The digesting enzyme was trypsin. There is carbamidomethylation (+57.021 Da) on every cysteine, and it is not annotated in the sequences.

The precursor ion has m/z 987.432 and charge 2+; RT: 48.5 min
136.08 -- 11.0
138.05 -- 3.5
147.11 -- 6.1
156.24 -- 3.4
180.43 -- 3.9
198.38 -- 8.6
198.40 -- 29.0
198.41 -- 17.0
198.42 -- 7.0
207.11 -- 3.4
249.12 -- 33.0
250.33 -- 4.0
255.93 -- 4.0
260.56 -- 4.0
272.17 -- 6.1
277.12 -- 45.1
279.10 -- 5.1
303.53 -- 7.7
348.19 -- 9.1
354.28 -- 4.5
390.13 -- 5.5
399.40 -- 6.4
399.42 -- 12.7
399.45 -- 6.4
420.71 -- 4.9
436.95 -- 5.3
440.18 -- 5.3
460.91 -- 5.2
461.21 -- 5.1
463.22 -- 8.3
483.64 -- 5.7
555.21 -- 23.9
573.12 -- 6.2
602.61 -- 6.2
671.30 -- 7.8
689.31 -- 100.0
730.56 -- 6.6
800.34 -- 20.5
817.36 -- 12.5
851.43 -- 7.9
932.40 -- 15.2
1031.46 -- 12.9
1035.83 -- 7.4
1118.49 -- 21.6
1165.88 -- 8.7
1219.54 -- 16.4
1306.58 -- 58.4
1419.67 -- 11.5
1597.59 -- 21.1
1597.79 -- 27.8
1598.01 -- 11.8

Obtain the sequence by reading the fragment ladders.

Precursor neutral mass is 1972.849 Da (m/z 987.432, charge state 2+).

Start at 19.018 (water plus a proton) and follow the y series from the C-terminus:
y1 147.11: +128.09 = K
y(n) 348.19: +201.08 = perhaps N + S (order unknown)
y(n) 463.22: +115.03 = a mass that would fit D
y(n) 689.31: +226.09 = perhaps E + P (order unknown)
y(n) 817.36: +128.05 = Q
y(n) 932.40: +115.04 = D
y(n) 1031.46: +99.06 = V
y(n) 1118.49: +87.03 = S
y(n) 1219.54: +101.05 = T
y(n) 1306.58: +87.04 = S
y(n) 1419.67: +113.09 = L/I
Remaining mass between the last y ion and MH+: 554.19 = a gap, not read here

Beginning at a proton (1.007), read the b ions from the N-terminus:
b2 277.12: +276.11 = perhaps E + F (order unknown)
b3 440.18: +163.06 = Y
b4 555.21: +115.03 = D

These singly charged ions give only part of the sequence: <276.11>YDLSTSVDQ<226.09><115.03><201.08>K. I and L are not distinguished.

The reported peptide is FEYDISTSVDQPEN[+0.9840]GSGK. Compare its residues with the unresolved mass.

Gap 276.11 -> FE (276.111)
Gap 226.09 -> PE (226.095)
Gap 115.03 -> N[+0.9840] (115.027)
Gap 201.08 -> GSG (201.075)
Calculated mass 1972.854 Da; observed 1972.849 Da.

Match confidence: 0.99
Marked peaks: 147.11 y1, 348.19 y4, 463.22 y5, 689.31 y7, 817.36 y8, 932.40 y9, 1031.46 y10, 1118.49 y11, 1219.54 y12, 1306.58 y13, 1419.67 y14, 277.12 b2, 440.18 b3, 555.21 b4, 671.30 y7-H2O, 800.34 y8-NH3, 249.12 a2, 279.10 internal YD, 136.08 Imm-Y